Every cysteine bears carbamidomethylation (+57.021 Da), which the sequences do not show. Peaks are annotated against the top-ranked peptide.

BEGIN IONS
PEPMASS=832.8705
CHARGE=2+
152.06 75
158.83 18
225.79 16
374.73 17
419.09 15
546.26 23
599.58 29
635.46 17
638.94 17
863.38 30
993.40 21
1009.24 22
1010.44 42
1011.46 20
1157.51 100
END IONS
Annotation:
y4	546.26
y6 +WM	863.38
y7 +F	1010.44
y8 +F	1157.51
Peptide matches:
- AMSAFFFWMQENR (90%)
Mods: none
Chemical formula: C77H105N19O19S2
Monoisotopic mass: 1663.7276 Da
Precursor error: -0.7 ppm
Matched intensity: 42%
Bonds covered: 4 of 12
Source protein: HMG box domain-containing protein (hmg-1.1, G5EFV4)
Location: 31-43
Residues whose order the peaks leave open: A1-F5, W8-M9, Q10-R13

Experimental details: Organism of origin: Caenorhabditis elegans. The sample: material: whole worm lysate, RNA bait pulldown; time: gravid adult; medium: NGM plates with E. coli HB101. Protein cleavage by trypsin. The experiment used Q Exactive as its mass spectrometer. Note that fragments of known charge are reported as if singly charged.